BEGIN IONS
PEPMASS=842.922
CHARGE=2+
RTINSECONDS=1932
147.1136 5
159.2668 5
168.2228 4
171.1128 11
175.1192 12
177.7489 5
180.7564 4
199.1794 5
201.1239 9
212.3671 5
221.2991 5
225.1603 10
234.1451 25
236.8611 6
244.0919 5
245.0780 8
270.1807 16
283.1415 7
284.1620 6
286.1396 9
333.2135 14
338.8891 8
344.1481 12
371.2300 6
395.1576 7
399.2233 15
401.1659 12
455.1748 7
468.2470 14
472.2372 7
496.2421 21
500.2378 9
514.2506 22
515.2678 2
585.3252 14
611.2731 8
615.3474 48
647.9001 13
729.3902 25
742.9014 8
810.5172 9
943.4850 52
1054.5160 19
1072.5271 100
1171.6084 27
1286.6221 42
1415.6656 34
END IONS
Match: LGVEDVEVDNPNAVSK - 99%
Modified residues: none
Formula: C71H117N19O28
Theoretical neutral mass: 1683.8315 Da
Explained intensity: 70%
Backbone bonds with an ion: 11 of 15
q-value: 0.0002
Measured neutral mass: 1683.829 Da
Annotated peaks: y(1) = 147.1136, b(2) = 171.1128, y(2) = 234.1451, internal ED = 245.0780, b(3) = 270.1807, internal PNA = 283.1415, internal GVE = 286.1396, y(3) = 333.2135, internal VED = 344.1481, a(4) = 371.2300, b(4) = 399.2233, internal GVED = 401.1659, b(5)-18 = 496.2421, b(5) = 514.2506, y(6) = 615.3474, y(7) = 729.3902, y(9) = 943.4850, y(10)-18 = 1054.5160, y(10) = 1072.5271, y(12) = 1286.6221, y(13) = 1415.6656

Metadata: Species of origin: Arabidopsis thaliana. Peptides were generated by digestion with trypsin.